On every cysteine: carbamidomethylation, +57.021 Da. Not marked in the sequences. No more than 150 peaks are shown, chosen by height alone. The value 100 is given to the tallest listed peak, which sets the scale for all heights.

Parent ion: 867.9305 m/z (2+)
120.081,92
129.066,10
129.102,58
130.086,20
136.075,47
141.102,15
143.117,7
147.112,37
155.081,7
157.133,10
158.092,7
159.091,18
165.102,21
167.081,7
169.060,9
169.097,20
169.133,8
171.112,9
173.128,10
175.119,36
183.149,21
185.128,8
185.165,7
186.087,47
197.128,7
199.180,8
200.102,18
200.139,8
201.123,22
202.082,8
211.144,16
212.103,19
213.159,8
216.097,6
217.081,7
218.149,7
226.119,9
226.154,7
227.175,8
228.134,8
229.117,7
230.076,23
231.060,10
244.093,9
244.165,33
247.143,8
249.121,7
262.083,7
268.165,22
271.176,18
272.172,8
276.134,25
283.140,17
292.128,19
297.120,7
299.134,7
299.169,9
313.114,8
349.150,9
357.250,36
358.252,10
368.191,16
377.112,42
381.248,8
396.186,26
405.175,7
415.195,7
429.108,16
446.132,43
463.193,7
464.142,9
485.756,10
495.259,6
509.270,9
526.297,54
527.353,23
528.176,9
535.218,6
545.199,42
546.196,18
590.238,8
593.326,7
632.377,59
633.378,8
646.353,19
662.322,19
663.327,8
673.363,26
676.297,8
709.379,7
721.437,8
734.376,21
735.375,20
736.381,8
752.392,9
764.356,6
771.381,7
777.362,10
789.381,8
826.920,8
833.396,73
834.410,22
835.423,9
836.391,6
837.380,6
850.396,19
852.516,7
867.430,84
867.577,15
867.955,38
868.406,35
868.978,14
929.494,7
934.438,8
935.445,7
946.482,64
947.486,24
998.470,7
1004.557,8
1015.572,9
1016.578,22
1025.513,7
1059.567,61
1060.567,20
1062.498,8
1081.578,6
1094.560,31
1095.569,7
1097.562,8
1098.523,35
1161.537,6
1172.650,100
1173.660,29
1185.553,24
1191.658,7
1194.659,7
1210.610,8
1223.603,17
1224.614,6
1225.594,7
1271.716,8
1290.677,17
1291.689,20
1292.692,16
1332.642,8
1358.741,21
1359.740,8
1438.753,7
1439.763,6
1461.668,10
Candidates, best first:
1) DNM(ox)SVILICFPNAPK: 0.99
PTMs: oxidation on M3 | Formula: C76H123N19O23S2 | Precursor error: -0.9 ppm | Backbone bonds with an ion: 11 of 14 | Protein match: Protein phosphatase 1A (PPM1A, P35813) | Position in protein: 282-296 | Order taken from the database: D1-N2, P11-A13
What each peak is: 120.081 = immonium F, 129.102 = y(1)-H2O, 130.086 = y(1)-NH3, 147.112 = y(1), 202.082 = a(2), 226.154 = y(2)-H2O, 230.076 = b(2), 244.165 = y(2), 283.140 = int PNA, 313.114 = b(3)-CH4SO, 377.112 = b(3), 446.132 = b(4)-H2O, 464.142 = b(4), 509.270 = y(5)-NH3, 526.297 = y(5), 545.199 = b(5)-H2O, 673.363 = y(6), 676.297 = b(6), 789.381 = b(7), 833.396 = y(7), 946.482 = y(8), 947.486 = y(8) iso1, 1059.567 = y(9), 1060.567 = y(9) iso1, 1062.498 = b(9), 1172.650 = y(10), 1173.660 = y(10) iso1, 1271.716 = y(11), 1358.741 = y(12), 1359.740 = y(12) iso1

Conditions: The sample was taken from Homo sapiens. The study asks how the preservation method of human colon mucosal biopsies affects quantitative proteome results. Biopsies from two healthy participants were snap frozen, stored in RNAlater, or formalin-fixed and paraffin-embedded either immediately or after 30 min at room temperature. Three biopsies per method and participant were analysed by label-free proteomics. Sample conditions: material: colon mucosal biopsy (sigmoid colon); clinical group: healthy; treatment: RNAlater; time: 0 min before stabilization; method: label-free nanoLC-MS/MS, Q Exactive Plus, positive HCD. Digestion: trypsin. Fragmentation = HCD.